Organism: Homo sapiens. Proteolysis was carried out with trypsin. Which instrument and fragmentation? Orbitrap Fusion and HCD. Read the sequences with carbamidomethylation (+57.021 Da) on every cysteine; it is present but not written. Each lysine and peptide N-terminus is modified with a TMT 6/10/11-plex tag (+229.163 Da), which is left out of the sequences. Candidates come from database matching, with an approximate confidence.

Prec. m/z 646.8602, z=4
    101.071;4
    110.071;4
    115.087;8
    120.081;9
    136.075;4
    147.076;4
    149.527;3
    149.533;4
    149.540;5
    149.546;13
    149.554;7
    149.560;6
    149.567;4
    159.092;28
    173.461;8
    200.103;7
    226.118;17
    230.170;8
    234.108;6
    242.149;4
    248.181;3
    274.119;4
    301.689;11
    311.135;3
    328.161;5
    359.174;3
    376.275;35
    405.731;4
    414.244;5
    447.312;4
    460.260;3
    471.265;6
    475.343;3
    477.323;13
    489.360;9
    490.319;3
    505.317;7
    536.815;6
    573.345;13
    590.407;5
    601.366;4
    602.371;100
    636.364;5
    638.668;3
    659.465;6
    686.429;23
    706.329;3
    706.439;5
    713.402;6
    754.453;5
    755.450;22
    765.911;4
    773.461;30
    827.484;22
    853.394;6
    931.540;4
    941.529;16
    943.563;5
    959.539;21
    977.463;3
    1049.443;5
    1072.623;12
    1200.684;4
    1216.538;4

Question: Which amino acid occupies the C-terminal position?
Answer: Lysine, written K.

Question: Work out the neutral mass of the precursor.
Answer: With 1.00728 as the proton mass, (m/z − 1.00728) × 4 = 2583.412 Da.

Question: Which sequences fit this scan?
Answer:
  ETLISWLQAQMLNPQPEK [confident, 99%]

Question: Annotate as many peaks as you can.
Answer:
| m/z | ion |
|---|---|
| 602.37 | y(3) |
| 376.28 | y(1) |
| 773.46 | b(5) |
| 159.09 | W immonium |
| 686.43 | b(4) |
| 827.48 | y(5) |
| 755.45 | b(5)-18 |
| 959.54 | b(6) |
| 226.12 | int. PQ |
| 941.53 | y(6) |
| 573.35 | b(3) |
| 1072.62 | b(7) |
| 301.69 | y(3)(2+) |
| 230.17 | whole tag |
| 200.10 | int. QA |
| 505.32 | y(2) |
| 713.40 | y(4)-17 |
| 471.27 | y(6)(2+) |
| 414.24 | y(5)(2+) |
| 328.16 | int. QAQ |
| 1200.68 | b(8) |
| 101.07 | Q immonium |
| 405.73 | y(5)-17(2+) |
| 242.15 | int. LQ |
| 931.54 | a(6) |
| 274.12 | int. SW |
| 359.17 | int. MLN |
| 460.26 | b(2) |

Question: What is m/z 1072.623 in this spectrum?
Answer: You are looking at b(7) at m/z 1072.623, which corresponds to the first 7 residues (ETLISWL), charge 1+.

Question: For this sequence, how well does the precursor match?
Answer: m/z calculated: 646.8607. Resulting error: -0.8 ppm.

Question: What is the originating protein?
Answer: Exportin-T (XPOT, O43592), residues 81 to 98.